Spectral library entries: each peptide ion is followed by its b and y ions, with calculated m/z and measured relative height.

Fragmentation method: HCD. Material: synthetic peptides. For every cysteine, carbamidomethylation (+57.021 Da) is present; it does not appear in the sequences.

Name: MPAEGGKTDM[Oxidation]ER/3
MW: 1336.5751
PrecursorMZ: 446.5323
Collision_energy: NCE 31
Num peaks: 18
175.119 16 y(1)
229.101 2 b(2)
300.138 5 b(3)
304.162 2 y(2)
398.187 2 y(6)^2
426.698 5 y(7)^2
451.197 11 y(3)
455.208 31 y(8)^2
519.730 36 y(9)^2
555.248 81 y(10)^2
566.224 11 y(4)
603.775 100 y(11)^2
667.272 22 y(5)
795.367 4 y(6)
852.388 5 y(7)
909.409 13 y(8)
1038.452 10 y(9)
1109.489 3 y(10)

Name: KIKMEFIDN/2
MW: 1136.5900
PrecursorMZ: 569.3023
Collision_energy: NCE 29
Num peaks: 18
133.061 67 y(1)
242.186 11 b(2)
248.088 100 y(2)
361.172 10 y(3)
370.281 11 b(3)
389.220 8 b(6)^2
445.762 12 b(7)^2
501.322 6 b(4)
503.276 69 b(8)^2
508.240 7 y(4)
630.364 15 b(5)
637.283 3 y(5)
768.323 4 y(6)
777.433 36 b(6)
890.517 76 b(7)
896.418 20 y(7)
1005.544 37 b(8)
1009.502 10 y(8)

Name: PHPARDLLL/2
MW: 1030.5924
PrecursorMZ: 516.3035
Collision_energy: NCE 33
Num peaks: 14
132.102 4 y(1)
235.119 50 b(2)
245.186 1 y(2)
394.214 1 b(7)^2
399.248 2 y(7)^2
450.756 1 b(8)^2
467.777 7 y(8)^2
629.398 1 y(5)
674.337 1 b(6)
700.435 2 y(6)
787.421 1 b(7)
797.488 100 y(7)
900.505 1 b(8)
934.547 2 y(8)

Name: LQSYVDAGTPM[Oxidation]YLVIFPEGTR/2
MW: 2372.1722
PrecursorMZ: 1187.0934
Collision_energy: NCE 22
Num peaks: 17
462.231 7 y(4)
559.283 95 y(5)
591.314 11 b(5)
706.341 100 b(6)
706.352 100 y(6)
819.436 40 y(7)
918.504 26 y(8)
935.447 50 b(9)
1031.588 8 y(9)
1066.522 10 y(19)^2
1438.740 64 y(12)
1554.751 9 b(14)
1596.809 11 y(14)
1667.835 41 b(15)
1667.846 41 y(15)
1782.873 10 y(16)
1814.903 11 b(16)

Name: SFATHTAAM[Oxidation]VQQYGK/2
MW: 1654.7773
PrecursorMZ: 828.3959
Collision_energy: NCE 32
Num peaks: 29
147.113 24 y(1)
204.134 91 y(2)
235.108 48 b(2)
306.145 43 b(3)
367.198 87 y(3)
407.193 13 b(4)
467.708 12 b(9)^2
495.256 35 y(4)
517.242 13 b(10)^2
544.251 41 b(5)
581.271 13 b(11)^2
623.315 32 y(5)
625.303 58 y(11)^2
645.299 65 b(6)
645.301 65 b(12)^2
675.827 23 y(12)^2
711.346 31 y(13)^2
716.336 32 b(7)
722.383 27 y(6)
787.373 100 b(8)
869.419 17 y(7)
934.409 50 b(9)
940.456 34 y(8)
1011.493 67 y(9)
1033.477 43 b(10)
1112.541 79 y(10)
1161.536 28 b(11)
1249.599 39 y(11)
1289.594 19 b(12)

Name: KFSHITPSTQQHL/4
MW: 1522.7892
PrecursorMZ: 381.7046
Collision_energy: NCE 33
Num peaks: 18
132.102 100 y(1)
250.634 7 b(4)^2
263.143 4 y(4)^2
269.161 70 y(2)
276.171 2 b(2)
300.164 3 b(8)^3
307.176 15 b(5)^2
313.666 2 y(5)^2
357.700 74 b(6)^2
397.219 18 y(3)
406.227 12 b(7)^2
449.743 10 b(8)^2
500.262 46 b(4)
500.267 46 b(9)^2
525.278 9 y(4)
613.346 15 b(5)
626.326 3 y(5)
714.393 18 b(6)

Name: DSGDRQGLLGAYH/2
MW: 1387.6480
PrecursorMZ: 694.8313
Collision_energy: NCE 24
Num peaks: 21
156.077 100 y(1)
319.140 34 y(2)
390.177 5 y(3)
447.199 16 y(4)
500.246 6 b(10)^2
507.778 15 y(9)^2
531.216 4 b(5)
535.765 9 b(11)^2
560.283 10 y(5)
565.291 2 y(10)^2
593.802 5 y(11)^2
617.297 3 b(12)^2
637.318 64 y(12)^2
659.274 3 b(6)
730.388 3 y(7)
829.380 10 b(8)
858.447 2 y(8)
942.464 18 b(9)
999.485 6 b(10)
1070.522 32 b(11)
1233.586 52 b(12)

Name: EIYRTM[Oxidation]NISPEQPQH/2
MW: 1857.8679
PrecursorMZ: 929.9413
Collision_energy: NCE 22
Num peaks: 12
156.077 34 y(1)
381.188 100 y(3)
509.247 19 y(4)
735.342 40 y(6)
810.381 7 b(6)
822.374 40 y(7)
865.420 8 y(14)^2
1037.508 46 b(8)
1124.541 40 b(9)
1350.636 16 b(11)
1478.694 53 b(12)
1703.806 14 b(14)

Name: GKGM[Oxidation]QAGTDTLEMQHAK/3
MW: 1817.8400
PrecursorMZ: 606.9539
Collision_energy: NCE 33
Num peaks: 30
147.113 16 y(1)
186.124 19 b(2)
218.150 12 y(2)
295.142 3 b(6)^2
307.658 8 y(5)^2
355.209 33 y(3)
372.179 3 y(6)^2
390.181 8 b(4)
428.721 13 y(7)^2
431.690 9 b(9)^2
479.245 9 y(8)^2
482.214 15 b(10)^2
483.267 15 y(4)
518.239 4 b(5)
536.758 2 y(9)^2
589.276 13 b(6)
614.308 56 y(5)
646.298 9 b(7)
651.311 3 y(12)^2
743.350 100 y(6)
747.345 10 b(8)
817.369 3 y(15)^2
856.435 35 y(7)
862.372 24 b(9)
881.417 6 y(16)^2
957.482 15 y(8)
963.420 21 b(10)
1072.509 9 y(9)
1076.504 3 b(11)
1230.578 7 y(11)